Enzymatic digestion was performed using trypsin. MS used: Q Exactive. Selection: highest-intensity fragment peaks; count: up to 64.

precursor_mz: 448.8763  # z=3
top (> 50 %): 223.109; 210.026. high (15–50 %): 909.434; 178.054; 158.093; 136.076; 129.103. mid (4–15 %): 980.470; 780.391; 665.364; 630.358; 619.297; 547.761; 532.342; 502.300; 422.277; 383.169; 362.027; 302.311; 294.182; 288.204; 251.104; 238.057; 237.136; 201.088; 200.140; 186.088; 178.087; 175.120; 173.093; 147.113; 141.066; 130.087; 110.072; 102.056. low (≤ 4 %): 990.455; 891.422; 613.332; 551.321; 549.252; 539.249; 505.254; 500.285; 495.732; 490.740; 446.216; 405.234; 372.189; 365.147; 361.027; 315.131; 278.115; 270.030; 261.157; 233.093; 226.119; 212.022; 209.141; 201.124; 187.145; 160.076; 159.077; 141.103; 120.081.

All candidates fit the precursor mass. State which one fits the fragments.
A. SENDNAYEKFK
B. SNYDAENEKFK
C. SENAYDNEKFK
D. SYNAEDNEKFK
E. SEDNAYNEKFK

Candidate D, SYNAEDNEKFK. Number of matched b and y ions: 4 for A, 8 for B, 6 for C, 12 for D and 5 for E.

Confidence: 99%
Peak labels:
* 223.11 = a2
* 136.08 = imm Y
* 129.10 = y1-H2O
* 158.09 = internal NA-CO
* 909.43 = y7
* 780.39 = y6
* 147.11 = y1
* 186.09 = internal NA
* 294.18 = y2
* 102.06 = imm E
* 130.09 = y1-NH3
* 251.10 = b2
* 173.09 = internal AE-CO
* 665.36 = y5
* 980.47 = y8
* 201.09 = internal AE
* 422.28 = y3
* 547.76 = y9^2
* 490.74 = y8^2
* 120.08 = imm F
* 891.42 = y7-H2O
* 372.19 = internal NEK
* 278.12 = internal YN
* 446.22 = y7-H2O^2
* 315.13 = internal NAE
* 365.15 = b3
* 539.25 = y9-NH3^2
* 551.32 = y4
* 233.09 = b2-H2O